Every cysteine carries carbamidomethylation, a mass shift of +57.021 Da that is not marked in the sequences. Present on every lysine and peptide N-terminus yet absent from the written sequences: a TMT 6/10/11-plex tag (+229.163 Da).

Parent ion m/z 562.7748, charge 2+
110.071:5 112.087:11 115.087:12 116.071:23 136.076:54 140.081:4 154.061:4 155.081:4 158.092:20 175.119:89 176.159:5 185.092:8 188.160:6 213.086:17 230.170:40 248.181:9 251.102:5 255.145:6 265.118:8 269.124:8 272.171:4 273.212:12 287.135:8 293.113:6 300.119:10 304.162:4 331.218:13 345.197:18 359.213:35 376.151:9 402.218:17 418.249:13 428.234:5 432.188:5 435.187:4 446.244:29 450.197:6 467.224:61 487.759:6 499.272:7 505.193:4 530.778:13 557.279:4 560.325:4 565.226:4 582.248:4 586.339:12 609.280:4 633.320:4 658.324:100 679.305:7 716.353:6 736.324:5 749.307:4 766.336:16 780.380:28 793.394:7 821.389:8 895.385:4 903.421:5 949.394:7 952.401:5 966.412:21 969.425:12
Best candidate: ESPDYER
Posterior probability: 99%
Mods: only the fixed ones
Formula: C45[13C]4H74N11[15N]O18
Calculated monoisotopic mass: 1123.5349 Da
Matched intensity: 67%
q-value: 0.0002
From protein: Aldehyde dehydrogenase family 3 member A2 (ALDH3A2, P51648)
Order taken from the database: none
Annotation: 112.087 is immonium R-17, 136.076 is immonium Y, 158.092 is y1-17, 175.119 is y1, 185.092 is int. SP, 213.086 is int. PD, 230.170 is cleaved tag, 265.118 is int. YE-28, 287.135 is y2-17, 293.113 is int. YE, 300.119 is int. SPD, 304.162 is y2, 331.218 is a1, 359.213 is b1, 376.151 is int. PDY, 418.249 is a2, 428.234 is b2-18, 446.244 is b2, 450.197 is y3-17, 467.224 is y3, 505.193 is int. PDYE, 565.226 is y4-17, 582.248 is y4, 658.324 is b4, 679.305 is y5, 749.307 is y6-17, 766.336 is y6, 793.394 is a5, 821.389 is b5

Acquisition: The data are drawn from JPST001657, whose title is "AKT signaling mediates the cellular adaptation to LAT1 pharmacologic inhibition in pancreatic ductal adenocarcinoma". Organism of origin: Homo sapiens. Protein digestion was performed with trypsin. The spectra were recorded on Q Exactive.